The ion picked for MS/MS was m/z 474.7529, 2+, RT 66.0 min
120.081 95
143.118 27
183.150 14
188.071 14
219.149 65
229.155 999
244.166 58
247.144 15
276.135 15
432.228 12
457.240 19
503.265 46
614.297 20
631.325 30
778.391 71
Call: GLFQAGMPK (prob. 0.99)
Chemical formula: C43H69N11O11S; Monoisotopic mass: 947.4899 Da; Bonds covered: 5 of 8; Protein: WAS/WASL-interacting protein family member 1 (WIPF1, O43516); Location: 102-110; Taxon: Homo sapiens
Matched peaks: 244.166 y2 | 432.228 y4 | 503.265 y5 | 631.325 y6 | 778.391 y7 | 614.297 y6-NH3 | 143.118 a2 | 120.081 F immonium

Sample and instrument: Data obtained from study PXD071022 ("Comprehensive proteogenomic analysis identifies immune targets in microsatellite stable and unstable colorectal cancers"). In terms of species, the sample is from Homo sapiens. Conditions of this sample: material: primary tumor tissue (sigmoid colon); clinical group: colon adenocarcinoma; extract: HLA class I peptides (W6/32 immunoprecipitation). Protease treatment was omitted before the peptides were measured. Measurements were performed with Orbitrap Ascend as the instrument.